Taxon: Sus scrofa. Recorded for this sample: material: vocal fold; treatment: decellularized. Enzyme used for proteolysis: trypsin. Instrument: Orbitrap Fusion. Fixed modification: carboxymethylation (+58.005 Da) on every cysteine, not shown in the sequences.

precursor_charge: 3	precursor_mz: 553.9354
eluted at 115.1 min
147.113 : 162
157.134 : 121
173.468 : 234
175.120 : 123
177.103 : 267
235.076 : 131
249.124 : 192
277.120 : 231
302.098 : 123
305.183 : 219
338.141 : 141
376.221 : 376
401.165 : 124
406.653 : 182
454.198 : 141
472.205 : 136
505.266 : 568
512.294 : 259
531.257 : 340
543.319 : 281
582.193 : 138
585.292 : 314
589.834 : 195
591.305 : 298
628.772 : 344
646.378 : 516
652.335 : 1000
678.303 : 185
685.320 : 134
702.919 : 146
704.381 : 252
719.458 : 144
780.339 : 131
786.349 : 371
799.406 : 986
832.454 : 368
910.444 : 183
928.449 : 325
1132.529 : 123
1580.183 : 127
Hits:
#1 LADDLGFEFFEASAK - firm, 99%
PTMs: none
Error: +0.9 ppm
Protein's organism: Sus scrofa
Observed mass: 1658.784 Da
Residues the ladder does not order: L1-L5, S13-A14
Identified fragments: 147.113 is y1 | 157.134 is a2 | 249.124 is int. FE-CO | 277.120 is int. FE | 302.098 is int. ADD | 305.183 is y3 | 376.221 is y4 | 505.266 is y5 | 585.292 is b6 | 652.335 is y6 | 799.406 is y7 | 910.444 is y8-H2O | 928.449 is y8 | 1132.529 is y10